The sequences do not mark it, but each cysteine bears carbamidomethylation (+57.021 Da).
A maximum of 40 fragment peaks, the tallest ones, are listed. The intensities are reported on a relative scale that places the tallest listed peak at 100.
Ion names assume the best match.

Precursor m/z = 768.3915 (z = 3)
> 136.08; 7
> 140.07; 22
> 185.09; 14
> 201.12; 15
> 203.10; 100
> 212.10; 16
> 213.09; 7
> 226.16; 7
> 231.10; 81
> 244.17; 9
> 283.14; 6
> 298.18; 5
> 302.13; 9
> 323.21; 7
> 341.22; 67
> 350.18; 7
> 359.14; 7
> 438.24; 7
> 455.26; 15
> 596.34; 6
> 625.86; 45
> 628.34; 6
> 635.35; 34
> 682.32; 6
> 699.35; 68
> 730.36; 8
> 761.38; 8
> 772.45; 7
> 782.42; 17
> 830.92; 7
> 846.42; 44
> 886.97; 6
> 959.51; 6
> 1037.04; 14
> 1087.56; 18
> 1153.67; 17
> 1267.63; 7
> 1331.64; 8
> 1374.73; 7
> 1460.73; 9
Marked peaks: 244.17 is y2, 341.22 is y3, 455.26 is y4, 699.35 is y6, 350.18 is y6++, 846.42 is y7, 1087.56 is y9, 1331.64 is y11, 730.36 is y12++, 886.97 is y15++, 1037.04 is y19++, 231.10 is b2, 302.13 is b3, 226.16 is y2-H2O, 323.21 is y3-H2O, 438.24 is y4-NH3, 635.35 is y6-CH4SO, 682.32 is y6-NH3, 782.42 is y7-CH4SO, 1267.63 is y11-CH4SO, 213.09 is b2-H2O, 203.10 is a2, 201.12 is internal TV, 212.10 is internal NP, 359.14 is internal PM[Oxidation]N
Candidate: TEAGATLTVKEDQIFPM[Oxidation]NPPK (0.98)
Modified residues: oxidation on M17
Bond coverage: 11 of 20
Protein match: Myosin-2 (Myh2, G3UW82)
Position in protein: 64-84
Taxon: Mus musculus
Measured neutral mass: 2302.153 Da
Order taken from the database: T1-E2, G4-T6, L7-V9, E11-D12, Q13-I14, P16-M17, P20-K21

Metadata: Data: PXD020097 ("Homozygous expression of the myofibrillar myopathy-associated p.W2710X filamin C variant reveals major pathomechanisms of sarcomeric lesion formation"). The sample derives from Mus musculus. The digesting enzyme was trypsin. Mass spectrometer used: Q Exactive.